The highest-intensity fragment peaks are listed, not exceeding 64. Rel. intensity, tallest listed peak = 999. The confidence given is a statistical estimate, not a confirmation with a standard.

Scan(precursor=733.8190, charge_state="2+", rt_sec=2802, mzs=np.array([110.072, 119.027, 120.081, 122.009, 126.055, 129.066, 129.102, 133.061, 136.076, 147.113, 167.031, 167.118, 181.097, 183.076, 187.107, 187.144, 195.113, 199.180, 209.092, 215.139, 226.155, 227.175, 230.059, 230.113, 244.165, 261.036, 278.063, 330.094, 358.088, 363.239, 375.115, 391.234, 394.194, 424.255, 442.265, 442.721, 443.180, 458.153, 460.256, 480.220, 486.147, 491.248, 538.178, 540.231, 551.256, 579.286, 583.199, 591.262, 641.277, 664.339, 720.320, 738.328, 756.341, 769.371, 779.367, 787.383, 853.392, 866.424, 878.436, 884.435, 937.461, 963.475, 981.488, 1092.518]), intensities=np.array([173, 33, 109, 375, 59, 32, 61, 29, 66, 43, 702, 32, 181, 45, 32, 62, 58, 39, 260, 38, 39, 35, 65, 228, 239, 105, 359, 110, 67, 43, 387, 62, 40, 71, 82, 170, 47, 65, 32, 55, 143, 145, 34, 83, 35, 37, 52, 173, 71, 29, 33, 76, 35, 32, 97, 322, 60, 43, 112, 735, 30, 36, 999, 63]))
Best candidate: (-17.03)-QPC(+45.99)QPPPVC(+45.99)PTPK
How sure: firm
Formula: C63H99N15O17S4 | Calculated mass: 1465.6226 Da | Share of listed intensity explained: 64% | Bond coverage: 9 of 12 | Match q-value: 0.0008 | Observed mass: 1465.623 Da | Order not fixed by the main ion series: Q1-P2, P7-V8, P10-T11
Matched peaks: [(129.102, "y1-H2O"), (147.113, "y1"), (167.118, "int. PP-CO"), (181.097, "a2"), (195.113, "int. PP"), (209.092, "b2"), (226.155, "y2-H2O"), (244.165, "y2"), (278.063, "int. C(+45.99)Q"), (330.094, "a3"), (358.088, "b3"), (375.115, "int. PC(+45.99)Q"), (391.234, "int. PPPV"), (394.194, "y7^2"), (424.255, "y4-H2O"), (442.265, "y4"), (442.721, "y8^2"), (443.180, "int. PPVC(+45.99)"), (458.153, "a4"), (486.147, "b4"), (491.248, "y9^2"), (540.231, "int. PPPVC(+45.99)"), (583.199, "b5"), (591.262, "y5"), (641.277, "int. PPVC(+45.99)PT"), (769.371, "y7-H2O"), (787.383, "y7"), (866.424, "y8-H2O"), (884.435, "y8"), (963.475, "y9-H2O"), (981.488, "y9"), (1092.518, "y10-NH3")]

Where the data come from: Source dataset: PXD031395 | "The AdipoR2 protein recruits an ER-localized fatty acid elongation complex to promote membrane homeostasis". The study covers Caenorhabditis elegans and Homo sapiens. Recorded for this sample: strain: HEK293; material: cells; extract: anti-HA immunoprecipitate; method: Q Exactive HF, HCD. Peptides were generated by digestion with trypsin. Ions fragmented via HCD.